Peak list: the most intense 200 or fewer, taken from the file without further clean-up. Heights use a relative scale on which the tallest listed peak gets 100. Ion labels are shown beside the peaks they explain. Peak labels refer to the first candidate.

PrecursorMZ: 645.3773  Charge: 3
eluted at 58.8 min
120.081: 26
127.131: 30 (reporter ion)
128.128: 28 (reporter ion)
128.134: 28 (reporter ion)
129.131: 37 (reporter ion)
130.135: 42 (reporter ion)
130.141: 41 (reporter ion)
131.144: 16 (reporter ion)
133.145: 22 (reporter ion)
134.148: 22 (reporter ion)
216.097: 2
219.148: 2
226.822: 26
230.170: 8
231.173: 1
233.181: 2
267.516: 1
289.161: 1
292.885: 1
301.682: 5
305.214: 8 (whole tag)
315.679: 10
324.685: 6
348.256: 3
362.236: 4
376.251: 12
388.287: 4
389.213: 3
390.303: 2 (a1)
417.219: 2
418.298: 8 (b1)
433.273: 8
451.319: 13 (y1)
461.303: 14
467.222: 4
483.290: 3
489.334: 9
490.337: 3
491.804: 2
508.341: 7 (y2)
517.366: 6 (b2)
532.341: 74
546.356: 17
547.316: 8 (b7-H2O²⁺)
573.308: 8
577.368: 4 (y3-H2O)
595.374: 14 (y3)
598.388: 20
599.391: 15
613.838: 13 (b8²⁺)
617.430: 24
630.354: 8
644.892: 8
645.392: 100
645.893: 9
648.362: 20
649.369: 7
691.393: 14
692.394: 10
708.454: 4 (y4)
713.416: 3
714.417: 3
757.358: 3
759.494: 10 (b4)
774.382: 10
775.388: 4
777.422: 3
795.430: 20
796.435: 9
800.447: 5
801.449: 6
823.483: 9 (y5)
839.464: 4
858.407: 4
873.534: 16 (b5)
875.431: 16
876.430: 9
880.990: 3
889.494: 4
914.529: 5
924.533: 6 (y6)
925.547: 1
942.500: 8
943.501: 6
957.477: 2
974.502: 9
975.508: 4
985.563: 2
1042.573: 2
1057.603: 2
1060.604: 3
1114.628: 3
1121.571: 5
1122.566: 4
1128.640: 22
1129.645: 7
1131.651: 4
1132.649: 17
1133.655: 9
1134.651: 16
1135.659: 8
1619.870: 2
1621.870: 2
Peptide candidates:
1. (tmtpro)-IVLENHTDISGK(tmtpro) | 99%
Molecular formula: C73[13C]14H146N18[15N]4O26
Theoretical neutral mass: 1933.1130 Da
Error: -1.5 ppm
Matched intensity: 35%
Backbone bonds with an ion: 10 of 11
Observed mass: 1933.110 Da
Order not fixed by the main ion series: L3-E4

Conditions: The peptides come from proteins digested with trypsin. Measured on Orbitrap Fusion Lumos.